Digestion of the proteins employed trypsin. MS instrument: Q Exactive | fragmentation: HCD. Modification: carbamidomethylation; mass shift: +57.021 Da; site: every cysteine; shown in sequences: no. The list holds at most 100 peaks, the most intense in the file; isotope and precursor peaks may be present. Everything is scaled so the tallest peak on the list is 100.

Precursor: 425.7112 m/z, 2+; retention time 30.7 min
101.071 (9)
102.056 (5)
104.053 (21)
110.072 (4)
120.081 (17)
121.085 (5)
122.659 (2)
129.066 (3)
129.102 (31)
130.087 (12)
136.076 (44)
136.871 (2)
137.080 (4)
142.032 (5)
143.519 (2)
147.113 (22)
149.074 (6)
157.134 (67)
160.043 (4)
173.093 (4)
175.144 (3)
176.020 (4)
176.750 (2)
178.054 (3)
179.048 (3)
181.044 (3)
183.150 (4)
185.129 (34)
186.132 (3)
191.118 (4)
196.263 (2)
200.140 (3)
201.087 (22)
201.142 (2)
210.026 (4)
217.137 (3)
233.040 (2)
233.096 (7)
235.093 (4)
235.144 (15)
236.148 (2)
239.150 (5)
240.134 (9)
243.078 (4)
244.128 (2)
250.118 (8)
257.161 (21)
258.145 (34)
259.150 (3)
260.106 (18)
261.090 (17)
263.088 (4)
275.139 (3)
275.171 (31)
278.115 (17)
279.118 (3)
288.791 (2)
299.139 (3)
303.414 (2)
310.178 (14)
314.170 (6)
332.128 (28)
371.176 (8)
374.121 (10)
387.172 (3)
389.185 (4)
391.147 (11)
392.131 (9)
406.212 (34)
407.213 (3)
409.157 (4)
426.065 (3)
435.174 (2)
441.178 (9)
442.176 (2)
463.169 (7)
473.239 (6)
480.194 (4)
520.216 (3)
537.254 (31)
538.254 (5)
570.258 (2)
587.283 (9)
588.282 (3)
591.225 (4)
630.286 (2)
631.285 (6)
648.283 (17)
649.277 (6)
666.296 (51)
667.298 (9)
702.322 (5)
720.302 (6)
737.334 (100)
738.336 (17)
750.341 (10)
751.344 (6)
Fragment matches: y1 +K (147.113), y2 +Q (275.171), y3 +M (406.212), y4 +M (537.254), y5 +E (666.296), y6 +A (737.334), b2 +IA (185.129), b3 +E (314.170), y1-H2O (129.102), y1-NH3 (130.087), y2-H2O (257.161), y2-NH3 (258.145), y3-NH3 (389.185), y5-H2O (648.283), y6-NH3 (720.302), a2 (157.134), int. AE-CO (173.093), int. AE (201.087), int. EM-CO (233.096), int. MM-CO (235.093), int. EM-H2O (243.078), int. MQ (260.106), int. EM (261.090), int. MM (263.088), int. AEM (332.128), int. EMM-H2O (374.121), int. MMQ (391.147), int. EMM (392.131), int. AEMM (463.169), immonium Q (101.071), immonium E (102.056), immonium M (104.053), b2 isotope (186.132), y2-NH3 isotope (259.150), y3 isotope (407.213), y4 isotope (538.254), y5 isotope (667.298), y6 isotope (738.336)
Sequence: IAEMMQK - 0.99
Modifications: none | Calculated monoisotopic mass: 849.4088 Da | Mass error: -1.2 ppm | Share of listed intensity explained: 69% | Cleavages seen: 6 of 6 | Measured neutral mass: 849.408 Da